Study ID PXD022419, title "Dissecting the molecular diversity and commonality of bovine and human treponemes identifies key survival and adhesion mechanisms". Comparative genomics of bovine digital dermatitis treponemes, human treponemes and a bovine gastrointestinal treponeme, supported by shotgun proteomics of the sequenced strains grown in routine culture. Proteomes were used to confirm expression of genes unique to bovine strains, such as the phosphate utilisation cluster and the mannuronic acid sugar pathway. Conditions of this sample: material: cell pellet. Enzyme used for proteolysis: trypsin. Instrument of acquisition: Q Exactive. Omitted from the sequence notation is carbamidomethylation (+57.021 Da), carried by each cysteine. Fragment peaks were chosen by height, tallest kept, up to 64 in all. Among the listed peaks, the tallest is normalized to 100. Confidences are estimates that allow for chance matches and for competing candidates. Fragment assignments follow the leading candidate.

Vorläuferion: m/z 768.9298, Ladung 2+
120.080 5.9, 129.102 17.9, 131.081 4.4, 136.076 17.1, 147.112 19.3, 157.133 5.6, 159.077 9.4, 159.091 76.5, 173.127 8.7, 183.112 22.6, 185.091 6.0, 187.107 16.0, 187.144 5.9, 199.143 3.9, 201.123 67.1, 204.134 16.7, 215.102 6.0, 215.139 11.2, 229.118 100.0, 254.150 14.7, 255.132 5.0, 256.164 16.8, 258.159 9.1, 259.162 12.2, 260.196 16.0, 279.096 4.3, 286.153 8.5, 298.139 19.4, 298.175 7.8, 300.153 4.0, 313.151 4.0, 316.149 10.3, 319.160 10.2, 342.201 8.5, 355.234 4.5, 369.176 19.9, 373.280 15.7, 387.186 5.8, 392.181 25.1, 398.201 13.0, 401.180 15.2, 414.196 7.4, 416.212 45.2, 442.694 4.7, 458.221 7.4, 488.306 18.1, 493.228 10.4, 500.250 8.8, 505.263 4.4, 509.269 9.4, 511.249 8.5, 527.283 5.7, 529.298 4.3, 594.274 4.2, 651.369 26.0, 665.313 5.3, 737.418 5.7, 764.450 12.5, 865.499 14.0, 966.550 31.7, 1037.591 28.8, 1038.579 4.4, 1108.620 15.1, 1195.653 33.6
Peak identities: 129.102 = y1-H2O; 131.081 = internal SA-CO; 136.076 = imm(Y); 147.112 = y1; 159.077 = internal SA; 187.144 = internal TL-CO; 201.123 = a2; 215.139 = internal TL; 229.118 = b2; 260.196 = y2; 279.096 = internal YD; 298.139 = internal DLS-H2O; 316.149 = internal DLS; 342.201 = b3; 373.280 = y3; 387.186 = internal DLSA; 392.181 = internal LYD; 488.306 = y4; 493.228 = internal TLYD; 505.263 = internal LYDI; 651.369 = y5; 764.450 = y6; 865.499 = y7; 966.550 = y8; 1037.591 = y9; 1108.620 = y10; 1195.653 = y11
Ranking:
- IDLSAATTLYDILK [confident, 99%]
Chemical formula: C70H117N15O23
Calculated mass: 1535.8447 Da
Mass error: +0.2 ppm
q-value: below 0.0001
From protein: DUF4139 domain-containing protein (HMPREF9195_00629, A0AA87TFT8)
Residues: 102-115
Measured neutral mass: 1535.845 Da
Looks chimeric with: DVWVVGVVVNQYNEGLLPDGK [z=3] - 204.134 = y2; 215.102 = b2; 319.160 = y3; 401.180 = b3; 416.212 = y4; 500.250 = b4; 529.298 = y5